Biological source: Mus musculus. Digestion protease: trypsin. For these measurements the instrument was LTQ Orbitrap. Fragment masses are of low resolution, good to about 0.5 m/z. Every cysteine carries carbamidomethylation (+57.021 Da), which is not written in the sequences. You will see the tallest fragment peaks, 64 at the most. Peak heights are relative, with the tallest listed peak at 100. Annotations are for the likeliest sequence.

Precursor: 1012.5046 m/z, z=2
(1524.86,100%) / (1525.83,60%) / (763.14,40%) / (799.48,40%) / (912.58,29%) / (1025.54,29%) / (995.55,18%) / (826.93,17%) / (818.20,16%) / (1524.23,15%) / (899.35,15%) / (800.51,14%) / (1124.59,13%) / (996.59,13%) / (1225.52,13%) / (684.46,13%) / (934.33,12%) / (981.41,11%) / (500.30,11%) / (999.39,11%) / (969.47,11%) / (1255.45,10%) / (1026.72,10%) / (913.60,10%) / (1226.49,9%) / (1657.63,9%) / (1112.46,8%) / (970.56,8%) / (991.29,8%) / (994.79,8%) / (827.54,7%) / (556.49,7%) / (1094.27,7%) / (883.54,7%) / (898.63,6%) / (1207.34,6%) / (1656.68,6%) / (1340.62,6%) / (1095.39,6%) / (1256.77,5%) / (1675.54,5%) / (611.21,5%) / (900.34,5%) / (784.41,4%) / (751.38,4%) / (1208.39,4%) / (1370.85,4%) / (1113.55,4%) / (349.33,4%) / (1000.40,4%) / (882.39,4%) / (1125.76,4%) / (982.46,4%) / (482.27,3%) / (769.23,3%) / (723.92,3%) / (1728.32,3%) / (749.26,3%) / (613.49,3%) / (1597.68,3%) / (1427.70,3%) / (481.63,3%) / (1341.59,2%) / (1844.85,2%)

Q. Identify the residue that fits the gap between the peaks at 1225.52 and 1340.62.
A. gap=115.10; residue=aspartate (D); residue mass=115.03

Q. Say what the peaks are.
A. {"b4-H2O+": 482.27, "b4+": 500.30, "y4+": 556.49, "y5+": 684.46, "b7-H2O+": 751.38, "y13++": 763.14, "b7+": 769.23, "y6+": 799.48, "y6+ iso1": 800.51, "y14-H2O++": 818.20, "y14++": 826.93, "b8-H2O+": 882.39, "y7+": 912.58, "y7+ iso1": 913.60, "b9-H2O+": 981.41, "b9+": 999.39, "b9+ iso1": 1000.40, "y8+": 1025.54, "y8+ iso1": 1026.72, "b10+": 1112.46, "b10+ iso1": 1113.55, "y9+": 1124.59, "y9+ iso1": 1125.76, "b11+": 1225.52, "b11+ iso1": 1226.49, "y10+": 1255.45, "b12+": 1340.62, "b12+ iso1": 1341.59, "y11+": 1370.85, "y12+": 1427.70, "y13+": 1524.86, "y13+ iso1": 1525.83, "b14-H2O+": 1597.68}

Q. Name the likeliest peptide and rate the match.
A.
#1 EEIQPGDMVIIDQFIDR[Label:13C(6)]: 0.99

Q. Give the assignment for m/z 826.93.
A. The m/z 826.93 peak is y14++, meaning the last 14 residues (QPGDMVIIDQFIDR), charge 2+.

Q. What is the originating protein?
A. S-methyl-5'-thioadenosine phosphorylase (Mtap, Q9CQ65), residues 100 to 116.

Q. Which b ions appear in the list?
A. b4, b7, b9, b10, b11 and b12.